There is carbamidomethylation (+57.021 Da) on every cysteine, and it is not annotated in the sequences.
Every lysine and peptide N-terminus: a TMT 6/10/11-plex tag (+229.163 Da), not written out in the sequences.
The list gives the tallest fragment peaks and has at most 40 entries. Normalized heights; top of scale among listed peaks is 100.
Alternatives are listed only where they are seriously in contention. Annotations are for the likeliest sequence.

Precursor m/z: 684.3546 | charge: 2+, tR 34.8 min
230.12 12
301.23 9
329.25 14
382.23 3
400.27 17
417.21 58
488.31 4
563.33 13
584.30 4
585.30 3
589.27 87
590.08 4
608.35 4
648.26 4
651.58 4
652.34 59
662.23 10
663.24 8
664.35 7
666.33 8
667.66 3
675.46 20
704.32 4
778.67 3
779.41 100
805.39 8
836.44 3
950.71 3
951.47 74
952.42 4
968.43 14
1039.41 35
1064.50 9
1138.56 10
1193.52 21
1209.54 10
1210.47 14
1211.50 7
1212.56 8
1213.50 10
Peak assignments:
a1	301.23
b1	329.25
b2-H2O	382.23
b2	400.27
y3	417.21
b3	563.33
y5	589.27
y5 isotope	590.08
b4	664.35
p-H2O^2	675.46
y6	704.32
b5	779.41
y7	805.39
b6	836.44
b7	951.47
b7 isotope	952.42
y8	968.43
y9	1039.41
b8	1064.50
b9	1193.52
Sequence: VAYTDGDLER (confidence 99%)
Modifications: only the fixed ones | Formula: C56[13C]4H95N14[15N]O21 | Calculated monoisotopic mass: 1366.6931 Da | Error: +1.1 ppm | Matched intensity: 73% | Cleavages seen: 9 of 9 | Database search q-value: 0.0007 | From protein: Multifunctional protein CAD (CAD, P27708) | Position in protein: 1100-1109 | Taxon: Homo sapiens | Measured neutral mass: 1366.695 Da | Peptide ends: one end was not made by the enzyme | Residues the ladder does not order: none

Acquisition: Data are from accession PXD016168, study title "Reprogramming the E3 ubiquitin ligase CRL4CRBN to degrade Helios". Biological source: Homo sapiens. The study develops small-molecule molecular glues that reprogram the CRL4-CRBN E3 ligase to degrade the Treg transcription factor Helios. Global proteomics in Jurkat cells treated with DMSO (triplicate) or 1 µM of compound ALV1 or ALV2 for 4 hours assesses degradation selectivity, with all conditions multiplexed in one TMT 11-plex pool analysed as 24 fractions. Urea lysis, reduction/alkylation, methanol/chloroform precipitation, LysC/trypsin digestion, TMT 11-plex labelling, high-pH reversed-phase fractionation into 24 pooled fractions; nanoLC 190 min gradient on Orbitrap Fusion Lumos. Experimental condition: run type: fraction series; strain: Jurkat; material: cells; health: T-cell acute lymphoblastic leukemia cell line; time: 4 hours; tmt channels: vehicle (DMSO) x3, ALV1 1 µM, ALV2 1 µM; fraction: 6. Digestion was done with trypsin. Measured on Orbitrap Fusion Lumos (CID). The fragment scans are low resolution (about ±0.5 m/z).